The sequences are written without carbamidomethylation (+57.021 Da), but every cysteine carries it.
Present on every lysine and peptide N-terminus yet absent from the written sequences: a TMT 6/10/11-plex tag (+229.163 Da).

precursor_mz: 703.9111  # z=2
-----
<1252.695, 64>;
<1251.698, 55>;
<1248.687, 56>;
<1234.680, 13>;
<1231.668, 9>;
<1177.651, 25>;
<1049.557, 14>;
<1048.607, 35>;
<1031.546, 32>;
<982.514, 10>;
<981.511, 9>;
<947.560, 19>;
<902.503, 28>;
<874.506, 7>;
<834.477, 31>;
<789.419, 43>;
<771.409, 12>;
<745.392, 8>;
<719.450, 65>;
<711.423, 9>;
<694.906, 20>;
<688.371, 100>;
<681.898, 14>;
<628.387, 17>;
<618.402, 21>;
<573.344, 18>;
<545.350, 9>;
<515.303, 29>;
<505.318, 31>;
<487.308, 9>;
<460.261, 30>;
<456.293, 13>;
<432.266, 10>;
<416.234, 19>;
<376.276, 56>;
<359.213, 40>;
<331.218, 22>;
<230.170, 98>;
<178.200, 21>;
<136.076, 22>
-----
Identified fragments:
  376.28 y1 +K
  505.32 y2 +E
  618.40 y3 +L
  719.45 y4 +T
  834.48 y5 +D
  947.56 y6 +L
  1048.61 y7 +T
  359.21 b1 +E
  460.26 b2 +T
  573.34 b3 +L
  688.37 b4 +D
  789.42 b5 +T
  902.50 b6 +L
  1031.55 b7 +E
  487.31 y2-H2O
  771.41 b5-H2O
  331.22 a1
  432.27 a2
  545.35 a3
  874.51 a6
  694.91 precursor-H2O(2+)
  230.17 cleaved tag
Peptide call: ETLDTLEK
How sure: 99%
Close rivals: none
PTMs: only the fixed ones; Molecular formula: C56[13C]8H109N11[15N]2O21; Monoisotopic mass: 1405.8070 Da; Share of listed intensity explained: 64%; Backbone bonds with an ion: 7 of 7; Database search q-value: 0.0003; Protein: Nardilysin (Nrdc, Q8BHG1); Position in protein: 398-405; Neutral mass: 1405.808 Da

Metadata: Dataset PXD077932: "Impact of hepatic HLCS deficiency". Derived from Mus musculus. Sample conditions: run type: fraction series; material: liver; genotype: Hlcs floxed; time: 24 h fasted; tmt mix: eGFP-injected control and iCre-injected Hlcs liver knockout; fraction: 17. Proteins were digested with trypsin. Fragment spectra were generated by HCD and measured on Orbitrap Fusion Lumos.